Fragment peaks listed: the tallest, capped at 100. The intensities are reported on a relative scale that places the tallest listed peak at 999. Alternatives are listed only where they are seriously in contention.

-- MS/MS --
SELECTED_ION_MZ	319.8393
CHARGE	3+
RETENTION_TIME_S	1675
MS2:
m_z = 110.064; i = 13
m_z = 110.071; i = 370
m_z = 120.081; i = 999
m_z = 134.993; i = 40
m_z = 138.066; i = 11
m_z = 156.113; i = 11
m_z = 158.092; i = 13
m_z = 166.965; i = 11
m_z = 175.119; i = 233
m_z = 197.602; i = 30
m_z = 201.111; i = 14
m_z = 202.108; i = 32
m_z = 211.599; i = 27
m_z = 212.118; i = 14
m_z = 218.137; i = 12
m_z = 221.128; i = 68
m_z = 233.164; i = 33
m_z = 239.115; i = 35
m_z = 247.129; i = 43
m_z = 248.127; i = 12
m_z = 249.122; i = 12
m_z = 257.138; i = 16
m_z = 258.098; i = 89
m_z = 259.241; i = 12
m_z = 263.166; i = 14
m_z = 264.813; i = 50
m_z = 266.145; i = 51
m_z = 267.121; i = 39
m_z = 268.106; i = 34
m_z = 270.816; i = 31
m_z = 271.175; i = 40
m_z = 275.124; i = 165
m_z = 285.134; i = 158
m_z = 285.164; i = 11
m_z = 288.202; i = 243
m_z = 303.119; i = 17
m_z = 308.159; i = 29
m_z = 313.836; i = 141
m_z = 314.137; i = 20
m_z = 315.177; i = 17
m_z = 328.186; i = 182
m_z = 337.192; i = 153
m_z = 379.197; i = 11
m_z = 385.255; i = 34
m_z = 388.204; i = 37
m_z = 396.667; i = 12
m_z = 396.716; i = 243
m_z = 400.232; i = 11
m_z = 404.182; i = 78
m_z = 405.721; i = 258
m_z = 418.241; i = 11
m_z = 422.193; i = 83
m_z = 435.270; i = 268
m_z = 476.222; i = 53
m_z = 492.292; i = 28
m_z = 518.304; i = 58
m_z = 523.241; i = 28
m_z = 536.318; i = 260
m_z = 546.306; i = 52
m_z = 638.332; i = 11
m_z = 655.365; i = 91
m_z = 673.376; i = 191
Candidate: FHHTFIR
Conf.: almost certain
Could also be: none
Modified residues: none
Monoisotopic mass: 956.4981 Da
Precursor error: -2.1 ppm
Backbone bonds with an ion: 6 of 6
Organism: Homo sapiens
Measured neutral mass: 956.496 Da
Fragment assignments:
F immonium 120.081
H immonium 110.071
y3 435.270
y4 536.318
y6++ 405.721
y2 288.202
y6-H2O++ 396.716
y1 175.119
y5 673.376
y5-H2O++ 328.186
internal HH 275.124
b2 285.134
y5++ 337.192
prec-H2O+++ 313.836
y5-H2O 655.365
b3 422.193
b3-H2O 404.182
internal TF-CO 221.128
y4-H2O 518.304
internal HH-CO 247.129
y2-NH3 271.175
b2-H2O 267.121
internal HT 239.115
y6+++ 270.816
b4 523.241
b3++ 211.599
a2 257.138
y1-NH3 158.092
internal TF 249.122
y3++ 218.137
y3-NH3 418.241

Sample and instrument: Organism: Homo sapiens. Spectra were acquired by HCD fragmentation.